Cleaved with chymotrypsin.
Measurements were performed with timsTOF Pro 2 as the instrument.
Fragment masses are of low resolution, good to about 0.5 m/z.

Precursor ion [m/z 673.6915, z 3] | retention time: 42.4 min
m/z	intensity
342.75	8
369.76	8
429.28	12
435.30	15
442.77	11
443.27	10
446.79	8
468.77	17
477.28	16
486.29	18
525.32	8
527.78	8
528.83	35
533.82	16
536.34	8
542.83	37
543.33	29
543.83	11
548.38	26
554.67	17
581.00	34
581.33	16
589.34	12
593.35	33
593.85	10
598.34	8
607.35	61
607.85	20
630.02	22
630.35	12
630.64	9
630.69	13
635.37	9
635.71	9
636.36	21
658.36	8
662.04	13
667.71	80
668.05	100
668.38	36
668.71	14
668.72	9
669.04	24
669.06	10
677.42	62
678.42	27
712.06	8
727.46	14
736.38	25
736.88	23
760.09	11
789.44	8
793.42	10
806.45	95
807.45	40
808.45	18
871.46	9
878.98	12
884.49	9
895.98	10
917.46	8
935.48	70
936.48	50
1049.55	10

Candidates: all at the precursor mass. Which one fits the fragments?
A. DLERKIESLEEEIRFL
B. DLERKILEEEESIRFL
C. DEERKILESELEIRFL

Candidate A: DLERKIESLEEEIRFL. Matches (b and y ions) = 13 for A, 7 for B and 8 for C.

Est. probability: 0.99
Interpreted peaks: y(3) = 435.30, b(8)^2 or a(4) = 486.29, b(9)^2 = 542.83, y(4) = 548.38, b(14)^3 = 581.00, b(10)-H2O^2 = 598.34, b(10)^2 = 607.35, p-H2O^3 = 668.05, y(5) = 677.42, y(5) iso1 = 678.42, b(12)-H2O^2 or a(6) = 727.46, b(12)^2 = 736.38, y(6)-NH3 = 789.44, y(6) = 806.45, y(6) iso1 = 807.45, b(7) = 884.49, y(14)^2 = 895.98, y(7)-H2O = 917.46, y(7) = 935.48, y(7) iso1 = 936.48